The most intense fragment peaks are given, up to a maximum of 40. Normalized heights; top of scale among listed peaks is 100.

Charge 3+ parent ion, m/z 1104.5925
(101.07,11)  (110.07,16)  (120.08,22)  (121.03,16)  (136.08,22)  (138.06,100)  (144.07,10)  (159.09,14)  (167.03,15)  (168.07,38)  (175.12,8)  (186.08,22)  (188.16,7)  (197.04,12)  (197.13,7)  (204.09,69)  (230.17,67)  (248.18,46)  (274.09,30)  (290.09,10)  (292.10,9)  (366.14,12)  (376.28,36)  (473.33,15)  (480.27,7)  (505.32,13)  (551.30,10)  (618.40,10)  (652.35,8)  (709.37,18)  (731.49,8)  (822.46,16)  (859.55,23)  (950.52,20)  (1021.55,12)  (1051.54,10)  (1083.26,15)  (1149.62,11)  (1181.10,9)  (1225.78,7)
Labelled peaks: 376.28 (y1 +K(+229.16)), 505.32 (y2 +E), 618.40 (y3 +L), 731.49 (y4 +L), 859.55 (y5 +Q), 480.27 (b2 +(+229.16)-SY), 551.30 (b3 +A), 652.35 (b4 +T), 709.37 (b5 +G), 822.46 (b6 +I), 950.52 (b7 +Q), 1021.55 (b8 +A), 1149.62 (b9 +Q), 1083.26 (prec-CH4SO^3), 101.07 (immonium Q), 136.08 (immonium Y), 230.17 (cleaved tag)
Putative IDs:
* (+229.16)-SYATGIQAQGGTNINDAMLM(+15.99)AVQLLEK(+229.16) (60%)
* (+229.16)-SYATGIQAQGGTNINDAM(+15.99)LMAVQLLEK(+229.16) (30%)
Same sequence; the site is what is uncertain.
Neutral mass: 3310.756 Da

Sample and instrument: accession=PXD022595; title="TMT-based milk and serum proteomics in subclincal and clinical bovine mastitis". Sample from Bos taurus. Sample conditions: material: serum. Digestion enzyme: trypsin. Acquisition instrument: Q Exactive.